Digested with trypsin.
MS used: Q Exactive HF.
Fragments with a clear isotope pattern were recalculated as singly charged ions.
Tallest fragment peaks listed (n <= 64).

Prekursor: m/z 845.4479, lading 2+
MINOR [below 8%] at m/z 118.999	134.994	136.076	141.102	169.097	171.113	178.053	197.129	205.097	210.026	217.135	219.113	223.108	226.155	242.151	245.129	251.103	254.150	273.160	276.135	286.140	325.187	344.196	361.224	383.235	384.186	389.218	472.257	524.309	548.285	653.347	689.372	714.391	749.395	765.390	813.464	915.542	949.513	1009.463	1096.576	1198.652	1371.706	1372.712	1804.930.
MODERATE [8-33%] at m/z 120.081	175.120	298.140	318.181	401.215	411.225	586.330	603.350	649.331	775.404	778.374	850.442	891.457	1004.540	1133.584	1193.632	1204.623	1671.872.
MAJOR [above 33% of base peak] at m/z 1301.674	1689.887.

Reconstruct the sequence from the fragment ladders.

Neutral mass 1688.881 Da (precursor m/z 845.4479, 2+).

y series from the C-terminal end, starting value H2O + H+ (19.018):
y1 175.120: +156.102 = R
y3 401.215: +226.095 = possibly E + P
y4 548.285: +147.070 = F
y5 649.331: +101.046 = T
y6 778.374: +129.043 = E
y7 891.457: +113.083 = L/I
y8 1004.540: +113.083 = L/I
y9 1133.584: +129.044 = E
y10 1204.623: +71.039 = A
y11 1301.674: +97.051 = P
y12 1372.712: +71.038 = A
From the end of the y ladder to the whole peptide (MH+): 317.18 = residues not identified by this step

The b series goes from the N-terminus, and its starting value is a proton (1.007):
b2 171.113: +170.106 = possibly A + V, or G + L/I
b3 318.181: +147.068 = F
b4 389.218: +71.037 = A

These singly charged ions give only part of the sequence: [170.106]FAPAELLETF[226.095]R. Read L as L or I.

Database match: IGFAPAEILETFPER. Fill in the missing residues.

- IG: calculated 170.106, observed 170.106
- PE: calculated 226.095, observed 226.095
Its calculated mass is 1688.877 Da, and the precursor gives 1688.881.

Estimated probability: 99%
Ion assignments:
- 120.08: immonium F
- 141.10: AP-CO internal
- 169.10: AP internal
- 171.11: b2+
- 175.12: y1+
- 205.10: GF internal
- 217.14: FP-CO internal
- 219.11: FA internal
- 245.13: FP internal
- 276.14: GFA internal
- 298.14: PAE internal
- 318.18: b3+
- 361.22: a4+
- 384.19: y3-NH3+
- 389.22: b4+
- 401.22: y3+
- 411.23: PAEI internal
- 524.31: PAEIL internal
- 548.29: y4+
- 649.33: y5+
- 653.35: PAEILE internal
- 778.37: y6+
- 891.46: y7+
- 1004.54: y8+
- 1133.58: y9+
- 1204.62: y10+
- 1301.67: y11+
- 1372.71: y12+
- 1689.89: precursor+